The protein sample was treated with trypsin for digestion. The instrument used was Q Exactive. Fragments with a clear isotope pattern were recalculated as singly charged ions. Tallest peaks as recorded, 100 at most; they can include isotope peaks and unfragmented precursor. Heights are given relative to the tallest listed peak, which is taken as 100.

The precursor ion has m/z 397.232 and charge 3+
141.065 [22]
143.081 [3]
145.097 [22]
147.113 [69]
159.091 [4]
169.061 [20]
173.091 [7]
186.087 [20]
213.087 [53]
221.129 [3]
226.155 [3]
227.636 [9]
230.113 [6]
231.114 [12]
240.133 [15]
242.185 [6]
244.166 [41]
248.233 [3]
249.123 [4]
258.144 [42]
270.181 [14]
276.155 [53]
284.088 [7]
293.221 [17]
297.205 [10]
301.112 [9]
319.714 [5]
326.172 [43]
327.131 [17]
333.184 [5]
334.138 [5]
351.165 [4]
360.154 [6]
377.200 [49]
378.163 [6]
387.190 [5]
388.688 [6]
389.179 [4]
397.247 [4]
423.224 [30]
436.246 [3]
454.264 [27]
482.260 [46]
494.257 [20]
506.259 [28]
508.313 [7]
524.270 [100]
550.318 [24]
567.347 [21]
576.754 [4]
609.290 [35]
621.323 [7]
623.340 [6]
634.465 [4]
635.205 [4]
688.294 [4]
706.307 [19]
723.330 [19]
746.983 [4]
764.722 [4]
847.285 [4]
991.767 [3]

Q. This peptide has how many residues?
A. The peptide is 10 residues long.

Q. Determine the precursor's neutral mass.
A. Using (m/z − 1.00728) × 3, the mass is 1188.674 Da.

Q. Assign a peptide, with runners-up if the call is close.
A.
  LKPDLVFTEK, probability 0.99

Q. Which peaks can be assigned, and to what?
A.
ion	m/z
y1	147.11
y2	276.16
y3	377.20
y4	524.27
y5	623.34
b2	242.19
b4	454.26
b4 2+	227.64
b5	567.35
y2-H2O	258.14
y4-H2O	506.26
b5-NH3	550.32
int PD	213.09
int FT-CO	221.13
int KP	226.16
int FT-H2O	231.11
int FT	249.12
int PDL	326.17
int FTE-H2O	360.15
int FTE	378.16

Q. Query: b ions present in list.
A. b2, b4 and b5.

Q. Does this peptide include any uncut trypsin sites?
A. None present.